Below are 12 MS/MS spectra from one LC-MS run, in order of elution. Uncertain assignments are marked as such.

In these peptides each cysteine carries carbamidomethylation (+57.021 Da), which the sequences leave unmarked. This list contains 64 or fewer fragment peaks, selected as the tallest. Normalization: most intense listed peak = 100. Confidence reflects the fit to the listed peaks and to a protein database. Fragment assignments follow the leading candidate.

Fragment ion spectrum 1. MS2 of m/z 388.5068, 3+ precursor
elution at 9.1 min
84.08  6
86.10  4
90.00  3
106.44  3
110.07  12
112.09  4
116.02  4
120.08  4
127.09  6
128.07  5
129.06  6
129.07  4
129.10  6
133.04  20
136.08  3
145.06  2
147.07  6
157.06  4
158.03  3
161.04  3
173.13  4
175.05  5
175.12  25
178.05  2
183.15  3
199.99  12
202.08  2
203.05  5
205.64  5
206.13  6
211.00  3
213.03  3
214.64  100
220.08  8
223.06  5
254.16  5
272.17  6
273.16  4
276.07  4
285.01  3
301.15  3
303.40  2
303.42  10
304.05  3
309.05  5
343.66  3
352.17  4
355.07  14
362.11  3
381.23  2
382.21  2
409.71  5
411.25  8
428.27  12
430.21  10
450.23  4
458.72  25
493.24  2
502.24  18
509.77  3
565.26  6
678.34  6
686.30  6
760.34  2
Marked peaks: {"y_1": 175.12, "y_3": 428.27, "y_3++": 214.64, "y_5++": 352.17, "y_7++": 430.21, "y_8++": 458.72, "y_9++": 502.24, "b_4": 362.11, "y_3-NH3": 411.25, "y_3-NH3++": 206.13, "y_5-NH3": 686.30, "y_5-NH3++": 343.66, "y_9-H2O++": 493.24, "a_1": 133.04, "a_2": 220.08, "internal-SG": 145.06, "internal-SGG": 202.08, "internal-PR": 254.16, "internal-CD": 276.07, "internal-SGGV": 301.15, "imm R-NH3": 112.09}
Best candidate: CSGGVCDPRR
Confidence: 0.95
Could also be: nothing close
Calculated mass: 1162.4972 Da | Precursor error: +1.2 ppm | Explained intensity: 57% | From protein: Uncharacterized protein (NITINOP_1423, A0A0S4KTD3) | Protein positions: 18-27 | Precursor neutral mass: 1162.499 Da | Order not shown by the fragments: C6-D7, P8-R9

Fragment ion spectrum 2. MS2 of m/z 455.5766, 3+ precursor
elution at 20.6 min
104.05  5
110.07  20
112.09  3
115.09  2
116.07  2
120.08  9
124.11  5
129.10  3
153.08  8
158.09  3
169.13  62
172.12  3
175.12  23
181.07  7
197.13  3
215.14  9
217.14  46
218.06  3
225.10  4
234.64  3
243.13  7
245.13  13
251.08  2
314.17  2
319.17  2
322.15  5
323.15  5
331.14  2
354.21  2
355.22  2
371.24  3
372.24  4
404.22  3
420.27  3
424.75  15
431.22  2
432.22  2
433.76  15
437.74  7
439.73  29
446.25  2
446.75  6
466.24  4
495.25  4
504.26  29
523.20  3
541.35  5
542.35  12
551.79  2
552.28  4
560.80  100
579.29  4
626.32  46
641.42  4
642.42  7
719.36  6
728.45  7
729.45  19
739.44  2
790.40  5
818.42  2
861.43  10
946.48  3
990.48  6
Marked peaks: {"y_1": 175.12, "y_3": 466.24, "y_6++": 404.22, "y_7++": 439.73, "y_8++": 504.26, "y_9++": 560.80, "y_10++": 626.32, "b_2": 245.13, "y_1-NH3": 158.09, "y_5-NH3": 719.36, "y_6-NH3": 790.40, "y_7-NH3": 861.43, "y_7-NH3++": 431.22, "y_8-NH3": 990.48, "y_8-H2O++": 495.25, "y_9-H2O++": 551.79, "y_9-NH3++": 552.28, "a_2": 217.14, "internal-LE-CO": 215.14, "internal-LE": 243.13, "internal-LEA": 314.17, "imm M": 104.05, "imm R-NH3": 112.09}
Best candidate: LMLEAANRYQR
Confidence: 0.99
Could also be: nothing close
Calculated mass: 1363.7031 Da | Precursor error: +3.6 ppm | Explained intensity: 57% | From protein: Putative Ubiquinone/menaquinone biosynthesis methyltransferase UbiE (NITINOP_1526, A0A0S4KR78) | Protein positions: 256-266 | Precursor neutral mass: 1363.708 Da | Order not shown by the fragments: A6-R8, Y9-Q10

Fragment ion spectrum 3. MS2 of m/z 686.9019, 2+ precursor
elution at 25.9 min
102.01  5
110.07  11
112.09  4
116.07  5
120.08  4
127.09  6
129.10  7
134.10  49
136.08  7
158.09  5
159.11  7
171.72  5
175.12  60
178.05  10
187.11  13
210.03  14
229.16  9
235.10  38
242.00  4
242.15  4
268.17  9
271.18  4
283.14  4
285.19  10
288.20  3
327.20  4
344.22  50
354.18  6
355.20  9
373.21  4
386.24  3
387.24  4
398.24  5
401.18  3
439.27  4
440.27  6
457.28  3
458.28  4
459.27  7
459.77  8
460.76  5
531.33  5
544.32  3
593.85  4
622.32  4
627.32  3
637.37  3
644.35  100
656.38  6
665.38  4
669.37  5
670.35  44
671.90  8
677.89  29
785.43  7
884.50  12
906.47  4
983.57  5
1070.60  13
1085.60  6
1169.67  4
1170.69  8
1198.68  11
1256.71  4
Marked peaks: {"y_1": 175.12, "y_2": 288.20, "y_5": 531.33, "y_6++": 344.22, "y_10++": 544.32, "y_11++": 593.85, "y_12++": 637.37, "b_2": 187.11, "b_4": 373.21, "b_11": 1085.60, "b_12": 1198.68, "y_1-NH3": 158.09, "y_2-NH3": 271.18, "y_7-NH3": 785.43, "y_8-NH3": 884.50, "y_9-NH3": 983.57, "y_10-NH3": 1070.60, "y_11-NH3": 1169.67, "y_12-NH3": 1256.71, "b_3-H2O": 268.17, "b_4-H2O": 355.20, "a_2": 159.11, "a_12": 1170.69, "prec-H2O++": 677.89, "imm R-NH3": 112.09}
Best candidate: VSVSVVDRSGVLR
Confidence: 0.99
Could also be: nothing close
Calculated mass: 1371.7834 Da | Precursor error: +4.2 ppm | Explained intensity: 40% | From protein: Heme-binding protein (NITINOP_2709, A0A0S4KT87) | Protein positions: 73-85 | Precursor neutral mass: 1371.789 Da | Order not shown by the fragments: V5-D7, S9-V11

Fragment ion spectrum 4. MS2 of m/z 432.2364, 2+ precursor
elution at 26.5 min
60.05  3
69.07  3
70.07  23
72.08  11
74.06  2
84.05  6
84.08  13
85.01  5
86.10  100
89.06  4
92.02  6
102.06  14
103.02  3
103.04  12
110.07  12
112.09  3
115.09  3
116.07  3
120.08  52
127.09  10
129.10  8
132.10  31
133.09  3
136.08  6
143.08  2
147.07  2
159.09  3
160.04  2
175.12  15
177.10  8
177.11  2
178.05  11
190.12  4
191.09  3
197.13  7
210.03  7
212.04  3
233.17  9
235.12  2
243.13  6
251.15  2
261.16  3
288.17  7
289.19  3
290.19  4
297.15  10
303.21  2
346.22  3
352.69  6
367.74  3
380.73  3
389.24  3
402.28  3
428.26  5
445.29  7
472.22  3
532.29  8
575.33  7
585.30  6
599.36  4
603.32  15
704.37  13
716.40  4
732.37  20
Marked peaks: {"y_1": 132.10, "y_6": 716.40, "b_2": 261.16, "b_4": 532.29, "b_5": 603.32, "b_6": 732.37, "y_2-H2O": 243.13, "y_5-H2O": 585.30, "a_2": 233.17, "a_5": 575.33, "a_6": 704.37, "internal-RDAE": 472.22, "imm E-H2O": 84.05, "imm L/I": 86.10, "imm E": 102.06, "imm R-NH3": 112.09, "imm F": 120.08}
Best candidate: FLRDAEI
Confidence: 0.55
Could also be: nothing close
Precursor neutral mass: 862.458 Da

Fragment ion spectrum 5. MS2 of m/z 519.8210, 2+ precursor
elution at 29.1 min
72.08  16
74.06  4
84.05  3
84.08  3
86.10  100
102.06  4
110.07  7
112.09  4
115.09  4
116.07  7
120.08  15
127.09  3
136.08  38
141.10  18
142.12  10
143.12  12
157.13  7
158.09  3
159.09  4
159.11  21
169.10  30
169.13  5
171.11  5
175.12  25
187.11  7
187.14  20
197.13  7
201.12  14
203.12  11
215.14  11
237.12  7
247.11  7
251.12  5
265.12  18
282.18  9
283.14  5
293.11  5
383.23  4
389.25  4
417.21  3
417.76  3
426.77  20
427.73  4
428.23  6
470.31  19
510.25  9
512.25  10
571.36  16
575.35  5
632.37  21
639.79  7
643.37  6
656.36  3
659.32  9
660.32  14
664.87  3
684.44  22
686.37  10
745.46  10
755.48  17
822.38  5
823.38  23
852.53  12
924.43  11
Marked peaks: {"y_1": 175.12, "y_4": 470.31, "y_5": 571.36, "y_6": 684.44, "y_7": 755.48, "y_8": 852.53, "y_8++": 426.77, "b_2": 187.11, "y_1-NH3": 158.09, "y_8-H2O++": 417.76, "b_2-H2O": 169.10, "a_2": 159.11, "internal-VP-CO": 169.13, "internal-LT-CO": 187.14, "internal-VP": 197.13, "internal-LT": 215.14, "internal-PAL": 282.18, "internal-PALT": 383.23, "imm V": 72.08, "imm T": 74.06, "imm L/I": 86.10, "imm R-NH3": 112.09}
Best candidate: SVPALTPVVR
Confidence: 0.95
Could also be: nothing close
Calculated mass: 1037.6233 Da | Precursor error: +4.0 ppm | Explained intensity: 50% | From protein: CRISPR-associated protein, Csd1 family (NITINOP_2580, A0A0S4KVZ8) | Protein positions: 108-117 | Precursor neutral mass: 1037.627 Da | Order not shown by the fragments: S1-V2, P7-V9

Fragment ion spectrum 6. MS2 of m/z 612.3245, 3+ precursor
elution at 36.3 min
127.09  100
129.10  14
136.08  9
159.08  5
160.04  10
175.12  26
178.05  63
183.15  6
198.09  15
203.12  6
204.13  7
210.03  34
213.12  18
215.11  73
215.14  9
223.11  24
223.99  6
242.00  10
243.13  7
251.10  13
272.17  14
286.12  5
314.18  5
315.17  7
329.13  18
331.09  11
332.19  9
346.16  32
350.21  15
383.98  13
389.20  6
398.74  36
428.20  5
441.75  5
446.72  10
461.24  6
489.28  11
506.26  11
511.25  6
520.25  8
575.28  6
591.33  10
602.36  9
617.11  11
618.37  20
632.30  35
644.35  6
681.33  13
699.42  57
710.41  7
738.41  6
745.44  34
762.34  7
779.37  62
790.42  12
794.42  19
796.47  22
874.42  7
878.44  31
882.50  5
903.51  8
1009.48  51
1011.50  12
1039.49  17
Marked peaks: {"y_1": 175.12, "y_4": 489.28, "y_5": 602.36, "y_6": 699.42, "y_6++": 350.21, "y_7": 796.47, "y_7++": 398.74, "b_8++": 446.72, "b_9": 1039.49, "b_9++": 520.25, "b_8-H2O": 874.42, "b_9-H2O++": 511.25, "a_2": 159.08, "a_9": 1011.50}
Best candidate: DADHRPLSFPPIINSR
Confidence: 0.90
Could also be: nothing close
Calculated mass: 1833.9486 Da | Precursor error: +1.7 ppm | Explained intensity: 21% | From protein: phenylalanine--tRNA ligase (pheT, A0A0S4KR47) | Protein positions: 210-225 | Precursor neutral mass: 1833.952 Da | Order not shown by the fragments: D1-S8, I13-S15

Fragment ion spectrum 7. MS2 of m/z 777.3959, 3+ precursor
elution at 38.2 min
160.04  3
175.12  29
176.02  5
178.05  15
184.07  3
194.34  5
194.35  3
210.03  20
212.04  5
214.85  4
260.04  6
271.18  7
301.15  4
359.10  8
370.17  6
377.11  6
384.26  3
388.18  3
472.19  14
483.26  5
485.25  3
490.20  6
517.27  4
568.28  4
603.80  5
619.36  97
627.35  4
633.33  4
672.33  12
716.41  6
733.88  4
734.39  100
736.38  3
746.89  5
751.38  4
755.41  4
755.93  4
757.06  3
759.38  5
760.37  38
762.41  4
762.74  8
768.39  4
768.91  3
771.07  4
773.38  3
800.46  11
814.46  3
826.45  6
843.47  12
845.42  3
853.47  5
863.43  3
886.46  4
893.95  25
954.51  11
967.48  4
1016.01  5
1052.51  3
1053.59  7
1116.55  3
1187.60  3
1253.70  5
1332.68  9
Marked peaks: none
Best candidate: not identified
Precursor neutral mass: 2329.166 Da

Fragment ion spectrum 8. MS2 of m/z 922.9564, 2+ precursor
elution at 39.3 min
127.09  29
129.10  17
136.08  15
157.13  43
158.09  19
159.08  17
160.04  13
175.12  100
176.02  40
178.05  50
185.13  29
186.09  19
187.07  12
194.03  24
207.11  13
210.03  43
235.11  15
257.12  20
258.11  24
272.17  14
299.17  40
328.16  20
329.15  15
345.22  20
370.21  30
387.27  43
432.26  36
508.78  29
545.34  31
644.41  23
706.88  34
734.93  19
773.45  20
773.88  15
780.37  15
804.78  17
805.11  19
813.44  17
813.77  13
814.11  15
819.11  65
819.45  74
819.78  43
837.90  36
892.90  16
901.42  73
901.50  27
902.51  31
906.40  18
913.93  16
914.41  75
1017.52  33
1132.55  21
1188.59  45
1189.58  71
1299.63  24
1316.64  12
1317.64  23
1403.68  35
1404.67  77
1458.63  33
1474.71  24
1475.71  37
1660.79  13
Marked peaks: {"y_1": 175.12, "y_3": 387.27, "y_9++": 508.78, "b_2": 235.11, "b_13": 1458.63, "y_1-NH3": 158.09, "y_12-NH3": 1299.63, "a_2": 207.11, "imm Y": 136.08}
Best candidate: AYFFANDRASAEDVLR
Confidence: 0.75
Could also be: nothing close
Precursor neutral mass: 1843.898 Da

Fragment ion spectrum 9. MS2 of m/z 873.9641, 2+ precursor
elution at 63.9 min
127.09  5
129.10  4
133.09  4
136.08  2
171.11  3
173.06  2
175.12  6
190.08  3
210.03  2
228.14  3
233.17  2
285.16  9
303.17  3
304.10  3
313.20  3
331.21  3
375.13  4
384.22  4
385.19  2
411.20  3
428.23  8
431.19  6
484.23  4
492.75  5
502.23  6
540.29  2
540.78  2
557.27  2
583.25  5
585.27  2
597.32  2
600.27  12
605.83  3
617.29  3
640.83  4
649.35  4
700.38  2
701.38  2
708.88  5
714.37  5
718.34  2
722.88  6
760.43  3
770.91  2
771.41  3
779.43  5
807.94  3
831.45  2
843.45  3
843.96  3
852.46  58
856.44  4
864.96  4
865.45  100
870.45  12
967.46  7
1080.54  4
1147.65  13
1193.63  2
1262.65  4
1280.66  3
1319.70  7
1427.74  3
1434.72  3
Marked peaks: none
Best candidate: unknown
Precursor neutral mass: 1745.914 Da

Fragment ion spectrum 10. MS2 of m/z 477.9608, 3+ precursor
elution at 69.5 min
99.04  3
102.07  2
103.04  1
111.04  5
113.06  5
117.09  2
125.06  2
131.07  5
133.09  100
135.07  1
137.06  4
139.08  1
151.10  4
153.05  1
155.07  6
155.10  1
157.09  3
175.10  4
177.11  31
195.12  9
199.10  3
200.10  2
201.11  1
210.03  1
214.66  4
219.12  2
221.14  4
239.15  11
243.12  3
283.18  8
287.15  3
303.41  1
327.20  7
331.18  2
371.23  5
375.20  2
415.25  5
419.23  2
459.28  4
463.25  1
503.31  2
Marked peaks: none
Best candidate: not identified
Precursor neutral mass: 1430.861 Da

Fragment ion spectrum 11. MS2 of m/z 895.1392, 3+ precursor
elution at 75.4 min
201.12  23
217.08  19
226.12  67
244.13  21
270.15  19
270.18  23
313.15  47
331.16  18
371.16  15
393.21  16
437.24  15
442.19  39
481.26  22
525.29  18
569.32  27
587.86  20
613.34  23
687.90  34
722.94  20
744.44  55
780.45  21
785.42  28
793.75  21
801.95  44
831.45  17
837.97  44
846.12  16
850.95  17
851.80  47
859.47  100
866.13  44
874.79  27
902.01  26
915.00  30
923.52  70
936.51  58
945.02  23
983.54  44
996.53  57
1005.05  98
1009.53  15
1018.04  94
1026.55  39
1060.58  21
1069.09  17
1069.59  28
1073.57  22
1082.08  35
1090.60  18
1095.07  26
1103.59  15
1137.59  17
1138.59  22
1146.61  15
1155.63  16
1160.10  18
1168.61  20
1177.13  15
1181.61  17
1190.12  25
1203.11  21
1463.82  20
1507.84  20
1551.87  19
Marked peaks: none
Best candidate: no confident match
Precursor neutral mass: 2682.396 Da

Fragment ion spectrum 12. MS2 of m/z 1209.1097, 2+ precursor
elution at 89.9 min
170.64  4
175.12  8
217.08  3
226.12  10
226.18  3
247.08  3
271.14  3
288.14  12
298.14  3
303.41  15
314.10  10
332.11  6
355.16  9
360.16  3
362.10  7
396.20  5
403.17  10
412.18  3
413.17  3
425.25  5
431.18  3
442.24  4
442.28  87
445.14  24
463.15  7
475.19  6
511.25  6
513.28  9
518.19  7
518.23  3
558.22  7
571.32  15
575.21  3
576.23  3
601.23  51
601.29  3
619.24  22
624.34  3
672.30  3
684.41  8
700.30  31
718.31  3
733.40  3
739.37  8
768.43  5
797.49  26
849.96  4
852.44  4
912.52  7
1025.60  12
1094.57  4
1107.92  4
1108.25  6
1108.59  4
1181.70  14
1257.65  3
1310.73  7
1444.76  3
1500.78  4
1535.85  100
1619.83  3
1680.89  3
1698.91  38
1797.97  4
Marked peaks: none
Best candidate: no confident match
Precursor neutral mass: 2416.205 Da

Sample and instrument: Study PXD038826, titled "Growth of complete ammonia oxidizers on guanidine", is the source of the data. Organism: Candidatus Nitrospira inopinata. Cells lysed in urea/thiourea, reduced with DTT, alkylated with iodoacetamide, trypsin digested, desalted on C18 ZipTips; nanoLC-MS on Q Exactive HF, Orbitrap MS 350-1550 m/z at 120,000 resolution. The proteins underwent trypsin digestion. The peptide ions were fragmented by HCD; the mass spectrometer was Q Exactive HF.